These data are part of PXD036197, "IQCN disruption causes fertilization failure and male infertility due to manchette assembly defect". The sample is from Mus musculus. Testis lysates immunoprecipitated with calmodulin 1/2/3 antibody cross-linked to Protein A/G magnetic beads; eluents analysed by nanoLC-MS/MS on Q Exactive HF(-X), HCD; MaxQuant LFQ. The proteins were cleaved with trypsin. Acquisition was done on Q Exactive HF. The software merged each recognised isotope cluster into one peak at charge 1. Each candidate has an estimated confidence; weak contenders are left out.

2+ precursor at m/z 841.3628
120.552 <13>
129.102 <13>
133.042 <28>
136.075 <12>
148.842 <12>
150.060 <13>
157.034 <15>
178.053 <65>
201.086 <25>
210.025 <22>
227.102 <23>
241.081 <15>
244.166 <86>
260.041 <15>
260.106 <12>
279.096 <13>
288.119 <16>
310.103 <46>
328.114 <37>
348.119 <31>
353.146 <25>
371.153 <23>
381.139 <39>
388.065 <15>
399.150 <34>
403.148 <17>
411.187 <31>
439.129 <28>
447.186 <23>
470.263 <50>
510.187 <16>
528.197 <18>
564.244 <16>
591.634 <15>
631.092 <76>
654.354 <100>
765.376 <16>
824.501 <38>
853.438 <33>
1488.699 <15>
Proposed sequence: [-17.0265]-QESAEDGEAQPSPEPK
Estimated probability: 0.99
Other contenders: none found
Formula: C69H104N18O31; Calculated mass: 1680.7115 Da; Precursor error: -0.3 ppm; Bond coverage: 8 of 15; From protein: Protamine-3 (Prm3, Q62100); Position in protein: 82-97; Measured neutral mass: 1680.711 Da; Order taken from the database: Q1-E2, D6-E8, A9-Q10, P11-S12, P13-E14, P15-K16
Assigned peaks:
- y_2, 244.166
- y_4, 470.263
- y_6, 654.354
- y_8, 853.438
- b_2, 241.081
- b_3, 328.114
- b_4, 399.150
- b_5, 528.197
- y_1-H2O, 129.102
- y_7-NH3, 765.376
- b_3-H2O, 310.103
- b_4-H2O, 381.139
- b_5-H2O, 510.187
- a_4, 371.153
- int. AE, 201.086
- int. PE, 227.102
- int. ESA, 288.119
- int. SAED, 403.148
- int. PSPE, 411.187